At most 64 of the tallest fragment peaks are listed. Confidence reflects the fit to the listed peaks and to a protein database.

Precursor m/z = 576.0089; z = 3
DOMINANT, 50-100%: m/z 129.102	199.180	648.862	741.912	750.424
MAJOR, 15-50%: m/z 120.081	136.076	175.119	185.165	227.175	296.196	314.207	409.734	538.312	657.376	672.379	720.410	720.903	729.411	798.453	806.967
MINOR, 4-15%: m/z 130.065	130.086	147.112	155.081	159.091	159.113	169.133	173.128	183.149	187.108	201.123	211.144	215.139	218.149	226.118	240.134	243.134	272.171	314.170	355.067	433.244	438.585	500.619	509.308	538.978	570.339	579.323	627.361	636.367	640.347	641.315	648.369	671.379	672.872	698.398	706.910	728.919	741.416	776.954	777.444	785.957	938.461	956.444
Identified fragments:
* 175.12 = y1
* 272.17 = y2
* 409.73 = y7++
* 657.38 = y11++
* 706.91 = y12++
* 750.42 = y13++
* 500.62 = y13+++
* 806.97 = y14++
* 538.31 = y14+++
* 227.18 = b2
* 314.21 = b3
* 671.38 = b12++
* 648.37 = y11-H2O++
* 648.86 = y11-NH3++
* 698.40 = y12-NH3++
* 741.42 = y13-H2O++
* 741.91 = y13-NH3++
* 798.45 = y14-NH3++
* 296.20 = b3-H2O
* 199.18 = a2
* 159.11 = internal-SV-CO
* 173.13 = internal-LS-CO
* 183.15 = internal-PL-CO
* 187.11 = internal-SV
* 201.12 = internal-LS
* 211.14 = internal-PL
* 136.08 = imm Y
Plausible peptides:
* LLSVPLREGYGRIPR	high
Mods: none | Monoisotopic mass: 1725.0050 Da | Order not fixed by the main ion series: P5-E8, G9-R12

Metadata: Sample from Homo sapiens. Sample conditions: clinical group: rheumatoid arthritis; material: CD14+ monocytes; method: LC-MS/MS Q Exactive. Digestion: trypsin. The spectra were recorded with HCD fragmentation.